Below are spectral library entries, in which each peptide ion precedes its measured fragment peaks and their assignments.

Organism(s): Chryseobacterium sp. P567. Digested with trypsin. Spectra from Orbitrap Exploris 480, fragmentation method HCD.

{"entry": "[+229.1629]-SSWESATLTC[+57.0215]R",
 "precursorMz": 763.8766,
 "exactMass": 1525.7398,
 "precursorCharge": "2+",
 "msms": {"133.043": [1034, "immonium C(cam)"],"158.092": [1026, "y1-NH3"],"173.149": 1061,"175.119": [4358, "y1"],"202.078": 3107,"230.170": [7302, "whole tag"],"262.086": [1075, "internal TC[+57.0215]"],"289.207": [1600, "a1"],"317.202": [3180, "b1"],"318.123": [2904, "y2-NH3"],"404.234": [2879, "b2"],"419.171": [2145, "y3-NH3"],"551.302": 1498,"562.318": [1431, "a3"],"590.312": [2108, "b3"],"664.386": 2630,"691.361": [1207, "a4"],"718.372": 1678,"719.356": [4298, "b4"],"721.365": [1117, "y6"],"741.864": 4012,"748.872": 1266,"754.871": [5321, "precursor-H2O^2+"],"806.387": [2721, "b5"],"808.396": [4468, "y7"],"877.423": [3603, "b6"],"937.439": [2638, "y8"],"960.460": [2486, "b7-H2O"],"978.471": [5216, "b7"],"1073.545": [1178, "b8-H2O"],"1091.556": [1970, "b8"],"1123.519": [2489, "y9"],"1192.605": [1286, "b9"],"1210.551": [3691, "y10"],"1297.583": 3370,"1352.609": 1407,"1354.611": 1774,"1370.621": 8154,"1371.629": 9298,"1372.628": 10000}}
Estimated confidence: 0.99

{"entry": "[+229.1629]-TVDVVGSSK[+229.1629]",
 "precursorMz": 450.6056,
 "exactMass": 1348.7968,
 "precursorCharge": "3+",
 "msms": {"110.071": 182,"117.066": [243, "internal GS-CO"],"136.076": 289,"145.061": [306, "internal GS"],"147.076": [164, "internal SS-CO"],"157.060": [129, "internal SS-H2O"],"157.097": [185, "internal VG"],"175.071": [105, "internal SS"],"202.078": 627,"223.152": [356, "y2-H2O^2+"],"230.170": [1119, "whole tag"],"232.157": [138, "y2^2+"],"246.156": 139,"257.663": 564,"266.668": [118, "y3-H2O^2+"],"286.174": 230,"295.179": [597, "y4-H2O^2+"],"331.218": [300, "b1"],"376.276": [2161, "y1"],"430.286": [487, "b2"],"445.297": [198, "y2-H2O"],"447.313": 205,"463.308": [2329, "y2"],"473.328": 146,"514.318": 134,"532.328": [116, "y3-H2O"],"544.309": 261,"545.313": [10000, "b3"],"550.340": [1165, "y3"],"571.340": 234,"589.351": [1206, "y4-H2O"],"607.361": [5083, "y4"],"616.386": [723, "a4"],"643.378": 129,"644.381": [6084, "b4"],"688.420": [158, "y5-H2O"],"706.430": [279, "y5"],"715.456": [110, "a5"],"743.449": [497, "b5"],"800.470": [311, "b6"]}}
Estimated confidence: 0.99

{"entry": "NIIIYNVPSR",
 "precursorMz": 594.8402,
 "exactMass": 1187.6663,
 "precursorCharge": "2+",
 "msms": {"110.071": 282,"136.076": [396, "immonium Y"],"141.102": 683,"155.118": 1281,"175.119": [625, "y1"],"183.113": 1093,"185.092": [140, "internal PS"],"199.180": [973, "internal II-CO"],"200.139": [10000, "a2"],"202.078": 504,"227.175": [472, "internal II"],"228.134": [4226, "b2"],"245.124": [148, "y2-NH3"],"248.180": 133,"249.159": [182, "internal IY-CO"],"277.155": [217, "internal IY"],"278.113": [667, "internal YN"],"282.181": 166,"299.171": 176,"324.167": 141,"341.218": [1467, "b3"],"342.177": [1882, "y3-NH3"],"359.204": [1528, "y3"],"377.182": [169, "internal YNV"],"391.198": [607, "internal IYN"],"441.246": [184, "y4-NH3"],"458.272": [578, "y4"],"490.266": [178, "internal IYNV"],"504.282": [251, "internal IIYN"],"555.288": [220, "y5-NH3"],"567.326": 202,"572.315": [1306, "y5"],"603.349": 183,"718.352": [172, "y6-NH3"],"735.378": [4526, "y6"],"848.461": [5283, "y7"],"944.518": [133, "y8-NH3"],"961.545": [5806, "y8"],"971.531": 149,"1084.614": 424}}
Estimated confidence: 0.99